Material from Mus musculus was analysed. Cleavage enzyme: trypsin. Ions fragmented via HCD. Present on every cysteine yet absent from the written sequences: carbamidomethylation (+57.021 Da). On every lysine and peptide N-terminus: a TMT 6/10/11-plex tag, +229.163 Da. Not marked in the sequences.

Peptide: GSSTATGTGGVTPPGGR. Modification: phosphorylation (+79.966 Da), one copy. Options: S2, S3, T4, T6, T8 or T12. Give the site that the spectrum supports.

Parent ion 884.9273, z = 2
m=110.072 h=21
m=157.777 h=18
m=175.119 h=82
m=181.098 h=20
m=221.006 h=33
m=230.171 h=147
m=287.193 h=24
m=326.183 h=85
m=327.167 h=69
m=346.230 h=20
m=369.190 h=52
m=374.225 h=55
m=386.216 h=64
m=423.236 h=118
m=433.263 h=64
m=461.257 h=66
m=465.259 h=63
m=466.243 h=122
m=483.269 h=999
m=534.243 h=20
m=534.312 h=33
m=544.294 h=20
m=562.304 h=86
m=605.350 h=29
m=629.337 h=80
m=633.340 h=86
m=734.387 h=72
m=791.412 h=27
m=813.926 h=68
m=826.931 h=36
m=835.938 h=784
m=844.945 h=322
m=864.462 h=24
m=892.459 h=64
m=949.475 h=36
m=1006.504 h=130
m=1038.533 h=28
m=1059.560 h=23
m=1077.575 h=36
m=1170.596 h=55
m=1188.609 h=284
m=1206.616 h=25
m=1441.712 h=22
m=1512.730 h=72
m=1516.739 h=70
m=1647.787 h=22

The modification is on T12: GSSTATGTGGVT[+79.9663]PPGGR. The fragment evidence, b8 at 892.459, b9 at 949.475 and b10 at 1006.504, agrees with T12 but not with T8. The ions b6 at 734.387, b8 at 892.459 and b10 at 1006.504 fit T12 and not T6. It is T12, and not T4, that fits b4 at 562.304, b5 at 633.340 and b10 at 1006.504.

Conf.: 99%
Peak labels:
- y1, 175.119
- y4, 386.216
- y5, 483.269
- b1, 287.193
- b2, 374.225
- b3, 461.257
- b4, 562.304
- b5, 633.340
- b6, 734.387
- b7, 791.412
- b8, 892.459
- b9, 949.475
- b10, 1006.504
- y4-NH3, 369.190
- y5-NH3, 466.243
- y12-H3PO4, 1038.533
- b4-H2O, 544.294
- b12-H3PO4, 1188.609
- a2, 346.230
- a3, 433.263
- a4, 534.312
- a5, 605.350
- a8, 864.462
- prec-H3PO4++, 835.938
- tag ion, 230.171